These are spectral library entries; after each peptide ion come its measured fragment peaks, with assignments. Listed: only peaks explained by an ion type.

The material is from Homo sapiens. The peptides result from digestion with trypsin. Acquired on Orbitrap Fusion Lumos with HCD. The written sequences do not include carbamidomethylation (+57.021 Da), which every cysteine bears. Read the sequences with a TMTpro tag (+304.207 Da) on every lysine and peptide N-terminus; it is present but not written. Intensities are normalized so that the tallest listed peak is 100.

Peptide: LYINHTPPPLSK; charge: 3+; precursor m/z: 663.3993
110.0714   23.5 "immonium H"
167.1179   5.1 "internal PP-CO"
183.1491   6.7 "internal PL-CO"
195.1127   4.5 "internal PP"
211.1439   3.3 "internal PL"
239.1139   2.4 "internal HT"
252.1092   1.8 "internal NH"
305.2145   5.1 "whole tag"
308.1971   1.8 "internal PPL"
365.7431   2.4 "y4-H2O(2+)"
374.7485   21.8 "y4(2+)"
390.3041   3.2 "a1"
405.2498   2.1 "internal PPPL"
414.2690   1.4 "y5-H2O(2+)"
418.2990   16.2 "b1"
423.2749   100.0 "y5(2+)"
451.3207   10.7 "y1"
464.2731   1.7 "b5-H2O(2+)"
464.7665   3.2 "b5-NH3(2+)"
471.8013   60.6 "y6(2+)"
473.2780   14.9 "b5(2+)"
492.2849   6.1 "internal PPPLS"
514.7968   7.3 "b6-H2O(2+)"
515.2905   4.6 "b6-NH3(2+)"
523.8018   8.6 "b6(2+)"
538.3527   28.4 "y2"
553.3670   2.3 "a2"
572.3286   3.7 "b7(2+)"
581.3626   22.8 "b2"
581.8499   1.9 "y8-H2O(2+)"
651.4368   12.0 "y3"
657.3961   8.4 "precursor-H2O(3+)"
666.4518   3.1 "a3"
694.4467   22.2 "b3"
748.4896   54.4 "y4"
780.4951   4.6 "a4"
808.4894   60.1 "b4"
845.5422   50.4 "y5"
917.5536   10.8 "a5"
942.5948   43.8 "y6"
945.5482   24.3 "b5"
1018.6014   9.4 "a6"
1028.5851   4.4 "b6-H2O"
1043.6421   1.6 "y7"
1046.5957   14.4 "b6"
How sure: 0.99

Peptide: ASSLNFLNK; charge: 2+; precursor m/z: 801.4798
120.0807   9.9 "immonium F"
305.2143   56.9 "whole tag"
348.2565   18.9 "a1"
376.2516   71.3 "b1"
451.3203   100.0 "y1"
463.2841   33.6 "b2"
522.3212   7.7 "a3"
532.3057   7.1 "b3-H2O"
548.3375   11.1 "y2-NH3"
550.3158   39.2 "b3"
565.3633   83.0 "y2"
635.4063   13.2 "a4"
645.3901   5.6 "b4-H2O"
663.4004   50.6 "b4"
678.4477   46.6 "y3"
749.4481   10.7 "a5"
777.4437   77.9 "b5"
792.4729   13.0 "precursor-H2O(2+)"
792.9673   54.2 "precursor-NH3(2+)"
825.5168   40.9 "y4"
896.5166   25.9 "a6"
922.5317   7.4 "y5-NH3"
924.5125   86.4 "b6"
939.5597   43.6 "y5"
1009.6014   8.7 "a7"
1037.5957   66.5 "b7"
1052.6440   14.8 "y6"
1139.6748   17.5 "y7"
1151.6394   57.6 "b8"
1226.7080   40.9 "y8"
How sure: 0.99